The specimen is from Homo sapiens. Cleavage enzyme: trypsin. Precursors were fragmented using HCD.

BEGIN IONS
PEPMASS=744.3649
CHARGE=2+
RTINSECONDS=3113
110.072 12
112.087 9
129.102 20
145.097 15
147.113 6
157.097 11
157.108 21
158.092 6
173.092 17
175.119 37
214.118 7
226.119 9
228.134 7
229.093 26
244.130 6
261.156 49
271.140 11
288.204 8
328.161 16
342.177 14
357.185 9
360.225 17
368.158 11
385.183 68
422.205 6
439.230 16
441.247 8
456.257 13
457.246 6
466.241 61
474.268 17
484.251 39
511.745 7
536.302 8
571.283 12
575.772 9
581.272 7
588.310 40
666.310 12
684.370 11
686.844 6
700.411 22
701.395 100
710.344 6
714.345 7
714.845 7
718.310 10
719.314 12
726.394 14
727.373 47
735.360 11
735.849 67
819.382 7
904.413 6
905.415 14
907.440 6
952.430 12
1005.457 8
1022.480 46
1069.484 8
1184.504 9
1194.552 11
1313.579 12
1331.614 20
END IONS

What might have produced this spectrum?
RHLEFSHDQYR
Conf.: 0.99

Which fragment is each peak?
110.072 is immonium H | 112.087 is immonium R-NH3 | 157.108 is y1-H2O+ | 158.092 is y1-NH3+ | 175.119 is y1+ | 466.241 is y3+ | 511.745 is b8++ | 575.772 is b9++ | 581.272 is y4+ | 666.310 is y10++ | 735.360 is parent-H2O++ | 735.849 is parent-NH3++ | 952.430 is y7+ | 1005.457 is b8-NH3+ | 1022.480 is b8+ | 1194.552 is y9+ | 1331.614 is y10+

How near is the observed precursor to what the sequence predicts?
Theoretical m/z 744.3606; mass error +5.8 ppm.